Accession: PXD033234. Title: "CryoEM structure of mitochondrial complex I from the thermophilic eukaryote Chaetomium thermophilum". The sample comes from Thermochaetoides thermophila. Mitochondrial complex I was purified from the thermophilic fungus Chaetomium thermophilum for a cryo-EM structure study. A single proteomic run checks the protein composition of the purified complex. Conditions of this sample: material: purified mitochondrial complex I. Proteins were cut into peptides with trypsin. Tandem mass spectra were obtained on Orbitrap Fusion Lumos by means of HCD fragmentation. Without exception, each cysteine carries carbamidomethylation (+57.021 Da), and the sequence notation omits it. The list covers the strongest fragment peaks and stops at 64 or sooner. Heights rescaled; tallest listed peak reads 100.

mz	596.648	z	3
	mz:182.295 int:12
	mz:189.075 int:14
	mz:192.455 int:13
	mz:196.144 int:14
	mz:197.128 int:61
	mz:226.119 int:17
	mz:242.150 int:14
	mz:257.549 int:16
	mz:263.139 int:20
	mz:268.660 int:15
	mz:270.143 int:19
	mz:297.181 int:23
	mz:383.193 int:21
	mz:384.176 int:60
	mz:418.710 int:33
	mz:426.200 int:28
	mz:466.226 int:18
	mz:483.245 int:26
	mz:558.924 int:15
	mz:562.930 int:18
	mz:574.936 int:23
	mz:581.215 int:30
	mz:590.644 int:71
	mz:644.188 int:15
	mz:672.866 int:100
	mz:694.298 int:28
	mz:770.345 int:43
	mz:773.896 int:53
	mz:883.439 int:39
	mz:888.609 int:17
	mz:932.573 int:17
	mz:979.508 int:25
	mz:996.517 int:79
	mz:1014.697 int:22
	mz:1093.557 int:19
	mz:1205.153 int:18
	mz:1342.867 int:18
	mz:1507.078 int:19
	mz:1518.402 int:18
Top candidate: QISDPDEDRFLALLR (60%)
Measured neutral mass: 1786.922 Da
Fragment annotation: 672.866 y11++, 590.644 prec-H2O+++, 773.896 y13++, 426.200 b4-H2O, 242.150 b2